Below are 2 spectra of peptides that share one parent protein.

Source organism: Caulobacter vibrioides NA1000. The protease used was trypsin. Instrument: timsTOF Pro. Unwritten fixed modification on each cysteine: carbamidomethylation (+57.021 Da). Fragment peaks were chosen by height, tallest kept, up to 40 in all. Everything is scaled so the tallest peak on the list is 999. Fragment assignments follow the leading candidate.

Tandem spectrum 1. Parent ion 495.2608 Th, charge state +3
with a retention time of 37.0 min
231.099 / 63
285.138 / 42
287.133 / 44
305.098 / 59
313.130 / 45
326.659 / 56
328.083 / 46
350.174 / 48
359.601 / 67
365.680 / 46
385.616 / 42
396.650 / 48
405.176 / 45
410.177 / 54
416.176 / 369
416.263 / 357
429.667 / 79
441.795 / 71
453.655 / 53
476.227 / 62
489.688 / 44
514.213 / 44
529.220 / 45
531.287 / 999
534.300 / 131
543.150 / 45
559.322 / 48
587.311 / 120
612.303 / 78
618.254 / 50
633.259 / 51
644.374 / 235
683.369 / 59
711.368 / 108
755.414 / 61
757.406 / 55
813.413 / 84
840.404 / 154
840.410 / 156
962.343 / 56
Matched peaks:
ion	m/z
y4+	416.263
y5+	531.287
y6+	644.374
b3+	416.176
b5+	612.303
b6+	711.368
b7+	840.410
y7-H2O+	755.414
a6+	683.369
int(FH)	285.138
Top candidate: MFHPVVEIDGIAR
Conf.: 99%
Other possibilities: none in contention

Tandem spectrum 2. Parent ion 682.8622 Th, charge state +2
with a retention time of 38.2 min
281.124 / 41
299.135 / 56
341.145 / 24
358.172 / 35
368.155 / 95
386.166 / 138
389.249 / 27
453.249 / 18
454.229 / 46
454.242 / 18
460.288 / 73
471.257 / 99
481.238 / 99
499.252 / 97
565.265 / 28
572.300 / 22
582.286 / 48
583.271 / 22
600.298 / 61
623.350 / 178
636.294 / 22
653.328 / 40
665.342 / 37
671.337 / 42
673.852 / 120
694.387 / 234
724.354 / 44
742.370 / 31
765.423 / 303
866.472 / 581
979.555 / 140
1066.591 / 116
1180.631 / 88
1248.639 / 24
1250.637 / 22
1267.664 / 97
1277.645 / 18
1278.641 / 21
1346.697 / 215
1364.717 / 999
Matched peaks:
ion	m/z
y3+	389.249
y4+	460.288
y5+	623.350
y6+	694.387
y7+	765.423
y8+	866.472
y9+	979.555
y10+	1066.591
y11+	1180.631
y12+	1267.664
b3+	299.135
b4+	386.166
b5+	499.252
b6+	600.298
b7+	671.337
b8+	742.370
y12-NH3+	1250.637
b3-H2O+	281.124
b4-H2O+	368.155
b5-H2O+	481.238
b6-H2O+	582.286
b6-NH3+	583.271
b7-H2O+	653.328
a4+	358.172
a5+	471.257
a6+	572.300
prec-H2O++	673.852
prec+	1364.717
Top candidate: PSNSLTAAYALTR
Conf.: 99%
Other possibilities: none in contention

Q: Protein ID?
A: NAD-specific glutamate dehydrogenase GdhZ (gdhZ, A0A0H3C571).